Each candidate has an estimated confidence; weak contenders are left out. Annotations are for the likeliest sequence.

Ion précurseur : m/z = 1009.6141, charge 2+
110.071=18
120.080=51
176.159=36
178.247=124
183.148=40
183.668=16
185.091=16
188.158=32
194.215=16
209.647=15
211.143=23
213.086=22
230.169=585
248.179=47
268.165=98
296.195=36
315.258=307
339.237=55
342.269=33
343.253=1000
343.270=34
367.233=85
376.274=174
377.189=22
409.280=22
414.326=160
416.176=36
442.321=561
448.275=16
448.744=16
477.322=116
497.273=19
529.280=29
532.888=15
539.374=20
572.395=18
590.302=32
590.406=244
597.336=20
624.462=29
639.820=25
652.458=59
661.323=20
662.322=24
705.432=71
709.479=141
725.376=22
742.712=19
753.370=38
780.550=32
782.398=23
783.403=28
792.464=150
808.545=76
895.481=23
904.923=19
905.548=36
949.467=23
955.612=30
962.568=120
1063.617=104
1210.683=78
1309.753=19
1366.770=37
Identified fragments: 120.080 = imm(F), 183.148 = int(PL-CO), 211.143 = int(PL), 230.169 = cleaved tag, 268.165 = int(PLG), 315.258 = a1+, 343.253 = b1+, 367.233 = int(VPLG), 376.274 = y1+, 414.326 = a2+, 442.321 = b2+, 477.322 = y2+, 539.374 = b3+, 572.395 = y3-H2O+, 590.406 = y3+, 597.336 = y9-NH3++, 624.462 = a4+, 652.458 = b4+, 705.432 = y4+, 709.479 = b5+, 780.550 = a6+, 792.464 = y5+, 808.545 = b6+, 905.548 = y6+, 955.612 = b7+, 962.568 = y7+, 1063.617 = y8+, 1210.683 = y9+, 1309.753 = y10+, 1366.770 = y11+
First choice: [TMT6plex]-LVPLGVFTGLSN[Deamidated]LTK[TMT6plex], 99%
PTMs: a TMT 6/10/11-plex tag on the N-terminus, deamidation on N12 and a TMT 6/10/11-plex tag on K15 | Molecular formula: C89[13C]8H162N18[15N]2O25 | Calculated monoisotopic mass: 2017.2229 Da | Backbone bonds with an ion: 14 of 14 | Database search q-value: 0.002 | Source protein: Leucine-rich repeat and immunoglobulin-like domain-containing nogo receptor-interacting protein 2 (Lingo2, Q3URE9) | Position in protein: 119-133 | Neutral mass: 2017.214 Da | Order not fixed by the main ion series: none

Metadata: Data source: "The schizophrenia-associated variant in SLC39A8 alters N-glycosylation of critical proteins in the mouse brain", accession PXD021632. The sample under study is from Mus musculus. Proteins were cut into peptides with trypsin. Instrument: Orbitrap Fusion Lumos; fragmentation: HCD.